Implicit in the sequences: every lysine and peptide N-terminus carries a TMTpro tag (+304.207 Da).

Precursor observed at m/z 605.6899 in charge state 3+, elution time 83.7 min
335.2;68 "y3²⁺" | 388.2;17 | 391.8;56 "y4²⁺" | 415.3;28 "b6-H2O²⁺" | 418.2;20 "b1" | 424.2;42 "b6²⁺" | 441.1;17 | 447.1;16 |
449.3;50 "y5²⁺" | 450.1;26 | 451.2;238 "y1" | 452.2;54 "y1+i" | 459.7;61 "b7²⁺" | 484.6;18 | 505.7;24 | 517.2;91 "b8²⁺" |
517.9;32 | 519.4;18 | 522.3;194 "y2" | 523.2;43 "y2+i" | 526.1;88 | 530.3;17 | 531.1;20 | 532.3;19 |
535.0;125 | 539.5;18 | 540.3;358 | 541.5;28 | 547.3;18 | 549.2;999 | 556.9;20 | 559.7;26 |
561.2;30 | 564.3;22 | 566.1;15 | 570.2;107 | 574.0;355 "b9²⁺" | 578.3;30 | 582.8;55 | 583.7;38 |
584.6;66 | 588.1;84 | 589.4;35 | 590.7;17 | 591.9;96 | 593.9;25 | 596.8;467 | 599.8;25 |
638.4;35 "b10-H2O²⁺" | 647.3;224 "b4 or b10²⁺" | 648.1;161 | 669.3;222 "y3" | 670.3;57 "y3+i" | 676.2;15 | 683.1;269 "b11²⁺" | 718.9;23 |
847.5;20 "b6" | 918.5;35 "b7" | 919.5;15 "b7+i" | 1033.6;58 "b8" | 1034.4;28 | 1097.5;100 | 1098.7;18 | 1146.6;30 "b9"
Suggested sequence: ITGASLADIM(ox)AK
Confidence: confident
Mods: oxidation on M10
Formula: C67[13C]14H141N15[15N]4O24S
Error: +0.6 ppm
Backbone bonds with an ion: 7 of 11
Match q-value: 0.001
Species: Mus musculus
Measured neutral mass: 1814.048 Da
Specificity: one end was not made by the enzyme
Order not fixed by the main ion series: T2-L6

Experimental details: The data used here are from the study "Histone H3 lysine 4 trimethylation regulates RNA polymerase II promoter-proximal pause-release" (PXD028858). The sample was sourced from Mus musculus. Conditions of this sample: strain: E14 embryonic stem cells, DPY30-mAID; material: cells; extract: immunoprecipitate; mixed conditions: vehicle (DMSO) 0 h and auxin 8 h; anti-RNA polymerase II and IgG control pull-downs. Protease: trypsin. The fragmentation method was CID, and the measurements were made on Orbitrap Fusion Lumos. Fragments were measured at unit resolution, so match them within 0.5 m/z.